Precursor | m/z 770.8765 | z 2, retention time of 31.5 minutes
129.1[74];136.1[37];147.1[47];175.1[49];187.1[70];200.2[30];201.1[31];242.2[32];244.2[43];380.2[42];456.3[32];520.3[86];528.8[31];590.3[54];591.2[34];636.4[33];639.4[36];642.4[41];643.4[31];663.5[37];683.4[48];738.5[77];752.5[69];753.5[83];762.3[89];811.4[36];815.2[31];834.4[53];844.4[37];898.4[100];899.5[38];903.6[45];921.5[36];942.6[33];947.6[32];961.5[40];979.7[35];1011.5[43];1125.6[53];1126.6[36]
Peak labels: 520.3 -> y4, 683.4 -> y5, 811.4 -> y6, 898.4 -> y7, 1011.5 -> y8, 1125.6 -> y9, 147.1 -> a2, 175.1 -> y1 or b2, 762.3 -> precursor-H2O²⁺, 136.1 -> immonium Y, 899.5 -> y7 M+1, 1126.6 -> y9 M+1
Proposed sequence: SSLQNLSQYPM[+15.9949]TR, probability 0.99
Modifications: oxidation on M11; Chemical formula: C64H105N19O23S; Theoretical neutral mass: 1539.7351 Da; Precursor mass error: +2.1 ppm; Matched intensity: 35%; Bonds covered: 6 of 12; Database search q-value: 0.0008; From protein: Protein ITPRID2 (Itprid2, Q922B9); Position in protein: 918-930; Precursor neutral mass: 1539.738 Da

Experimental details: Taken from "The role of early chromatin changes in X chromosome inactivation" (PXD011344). Organism of origin: Mus musculus. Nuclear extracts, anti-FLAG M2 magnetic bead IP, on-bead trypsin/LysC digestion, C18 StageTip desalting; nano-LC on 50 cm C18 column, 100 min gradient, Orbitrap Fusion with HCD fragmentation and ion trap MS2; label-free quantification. Sample conditions: strain: TX1072 female embryonic stem cell line or derived clone; material: embryonic stem cell nuclear extract; extract: anti-FLAG immunoprecipitation, on-bead digest. The peptides come from proteins digested with trypsin. Which instrument and fragmentation? Orbitrap Fusion and HCD. Expect fragment mass errors of up to 0.5 m/z.